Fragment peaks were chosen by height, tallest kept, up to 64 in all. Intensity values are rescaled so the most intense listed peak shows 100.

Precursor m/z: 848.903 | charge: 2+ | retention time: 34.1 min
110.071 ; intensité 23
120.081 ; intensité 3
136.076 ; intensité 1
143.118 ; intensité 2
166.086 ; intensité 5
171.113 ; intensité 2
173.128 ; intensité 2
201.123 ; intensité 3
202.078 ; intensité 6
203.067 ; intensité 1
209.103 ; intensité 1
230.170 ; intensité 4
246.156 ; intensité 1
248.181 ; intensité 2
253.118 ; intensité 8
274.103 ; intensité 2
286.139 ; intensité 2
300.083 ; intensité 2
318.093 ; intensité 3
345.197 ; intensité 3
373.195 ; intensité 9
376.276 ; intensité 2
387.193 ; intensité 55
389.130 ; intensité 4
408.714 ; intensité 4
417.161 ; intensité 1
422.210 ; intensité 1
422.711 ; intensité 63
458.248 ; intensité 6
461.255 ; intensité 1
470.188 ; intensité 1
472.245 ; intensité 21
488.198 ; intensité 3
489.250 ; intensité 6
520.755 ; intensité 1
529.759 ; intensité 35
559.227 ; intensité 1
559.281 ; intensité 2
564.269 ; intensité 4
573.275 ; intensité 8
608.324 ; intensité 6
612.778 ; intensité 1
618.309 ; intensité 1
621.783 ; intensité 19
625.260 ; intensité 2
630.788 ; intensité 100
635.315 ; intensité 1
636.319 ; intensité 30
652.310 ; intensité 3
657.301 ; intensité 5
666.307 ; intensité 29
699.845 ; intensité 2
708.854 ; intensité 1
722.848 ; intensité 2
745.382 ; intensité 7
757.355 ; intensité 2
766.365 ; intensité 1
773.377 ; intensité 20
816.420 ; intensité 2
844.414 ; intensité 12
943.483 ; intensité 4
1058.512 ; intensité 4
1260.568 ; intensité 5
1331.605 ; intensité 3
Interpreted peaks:
- H immonium, 110.071
- F immonium, 120.081
- internal AV-CO, 143.118
- y1, 166.086
- internal AV, 171.113
- internal LS-CO, 173.128
- internal LS, 201.123
- internal DS, 203.067
- internal HA, 209.103
- intact tag, 230.170
- y2, 253.118
- internal SDA, 274.103
- internal AVD, 286.139
- internal DSD-H2O, 300.083
- internal DSD, 318.093
- b1, 345.197
- internal DSDA, 389.130
- internal VDSD, 417.161
- a3, 461.255
- b7²⁺, 472.245
- b3, 489.250
- b8-H2O²⁺, 520.755
- b8²⁺, 529.759
- b9-H2O²⁺, 564.269
- b9²⁺, 573.275
- a4, 608.324
- b4-H2O, 618.309
- b10-H2O²⁺, 621.783
- b10²⁺, 630.788
- b4, 636.319
- b11-H2O²⁺, 657.301
- b11²⁺, 666.307
- b12²⁺, 722.848
- a5, 745.382
- b13-H2O²⁺, 757.355
- b13²⁺, 766.365
- b5, 773.377
- a6, 816.420
- b6, 844.414
- b7, 943.483
- b8, 1058.512
- b10, 1260.568
- b11, 1331.605
Candidate peptides: {"[TMT6plex]-DGSFHAVDSDALSF": "99%"}
Mods: a TMT 6/10/11-plex tag on the N-terminus
Matched intensity: 70%
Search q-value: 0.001
Protein: Elongation factor G (fusA, A0A1Z3W7D5)
Position in protein: 581-594
Order not fixed by the main ion series: G2-S3

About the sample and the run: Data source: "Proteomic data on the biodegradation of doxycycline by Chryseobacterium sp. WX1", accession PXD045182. Source species: Chryseobacterium sp. P567. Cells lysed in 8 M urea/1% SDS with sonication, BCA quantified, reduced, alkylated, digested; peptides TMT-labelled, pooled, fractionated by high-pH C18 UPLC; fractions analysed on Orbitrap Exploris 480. The sample: strain: WX1; material: cells; time: 24 h; medium: doxycycline degradation medium. Digest: trypsin. Instrument = Orbitrap Exploris 480; fragmentation = HCD.